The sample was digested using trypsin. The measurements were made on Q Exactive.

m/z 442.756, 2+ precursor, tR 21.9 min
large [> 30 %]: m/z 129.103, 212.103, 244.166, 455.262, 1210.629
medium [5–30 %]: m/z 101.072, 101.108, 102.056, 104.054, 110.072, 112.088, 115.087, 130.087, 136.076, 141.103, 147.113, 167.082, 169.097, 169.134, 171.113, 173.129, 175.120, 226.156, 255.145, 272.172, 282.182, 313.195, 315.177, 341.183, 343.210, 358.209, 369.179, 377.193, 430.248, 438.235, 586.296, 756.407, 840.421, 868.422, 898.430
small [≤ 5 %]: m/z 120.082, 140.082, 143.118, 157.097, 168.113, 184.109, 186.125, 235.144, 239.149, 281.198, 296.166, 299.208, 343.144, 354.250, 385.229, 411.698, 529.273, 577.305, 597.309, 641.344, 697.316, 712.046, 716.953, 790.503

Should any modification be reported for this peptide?
No, there is none to report.

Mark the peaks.
ion	m/z
y1 +K	147.11
y2 +P	244.17
y3 +N	358.21
y4 +P	455.26
y7 +GLM	756.41
b2 +KG	186.13
b3 +L	299.21
b4 +M	430.25
b6 +PN	641.34
y1-H2O	129.10
y1-NH3	130.09
y2-H2O	226.16
y3-NH3	341.18
y4-NH3	438.24
b2-H2O	168.11
b2-NH3	169.10
b3-H2O	281.20
b3-NH3	282.18
a1	101.11
internal-GL-CO	143.12
internal-GL	171.11
internal-PN-CO	184.11
internal-PN	212.10
internal-MPN	343.14
M immonium	104.05

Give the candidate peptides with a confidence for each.
KGLMPNPK, probability 99%

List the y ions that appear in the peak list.
y1, y2, y3, y4 and y7.